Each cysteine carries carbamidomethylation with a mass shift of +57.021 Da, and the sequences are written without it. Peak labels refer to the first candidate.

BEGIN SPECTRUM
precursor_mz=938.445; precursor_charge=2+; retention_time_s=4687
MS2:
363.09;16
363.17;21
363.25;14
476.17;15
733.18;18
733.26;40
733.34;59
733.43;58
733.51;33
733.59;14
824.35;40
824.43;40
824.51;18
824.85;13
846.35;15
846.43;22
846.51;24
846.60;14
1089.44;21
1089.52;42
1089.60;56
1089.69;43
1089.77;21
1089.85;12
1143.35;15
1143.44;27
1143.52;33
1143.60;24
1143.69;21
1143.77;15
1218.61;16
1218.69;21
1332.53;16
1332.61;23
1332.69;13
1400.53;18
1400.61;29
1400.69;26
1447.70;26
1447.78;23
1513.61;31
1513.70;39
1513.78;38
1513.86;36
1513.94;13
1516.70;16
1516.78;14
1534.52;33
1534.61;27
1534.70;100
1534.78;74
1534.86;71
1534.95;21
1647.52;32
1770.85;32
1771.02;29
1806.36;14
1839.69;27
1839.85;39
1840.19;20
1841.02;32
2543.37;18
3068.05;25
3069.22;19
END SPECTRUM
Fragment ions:
| m/z | ion |
|---|---|
| 363.17 | y3 |
| 476.17 | y4 |
| 733.34 | y6 |
| 846.51 | y7 |
| 1089.60 | y9 |
| 1218.69 | y10 |
| 1332.61 | y11 |
| 1447.70 | y12 |
| 1534.70 | y13 |
| 1647.52 | y14 |
| 824.43 | y14^2 |
| 1143.52 | b10 |
| 1400.61 | b12 |
| 1513.70 | b13 |
| 1516.70 | y13-H2O |
Hits:
1. DLISDNEDQIQQ[+0.9840]ITDK (prob. 50%)
2. DLISDNEDQIQ[+0.9840]QITDK (prob. 50%)
The site of the modification is ambiguous.
Measured neutral mass: 1874.875 Da

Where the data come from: Organisms in this study: Mycoplasmoides genitalium G37 and Mycoplasma mycoides subsp. capri str. GM12. Sample details: strain: JCVI-Syn3A; material: membrane-enriched cell fraction; genotype: synthetic minimal genome; medium: SP4 medium with 3 mg/mL maltose; time: stationary phase; extract: trypsin/Lys-C digest, C18 cleanup. Enzymatic digestion was performed using trypsin. Note that the instrument was LTQ Orbitrap Velos Pro. Fragment m/z values are accurate only to about 0.5.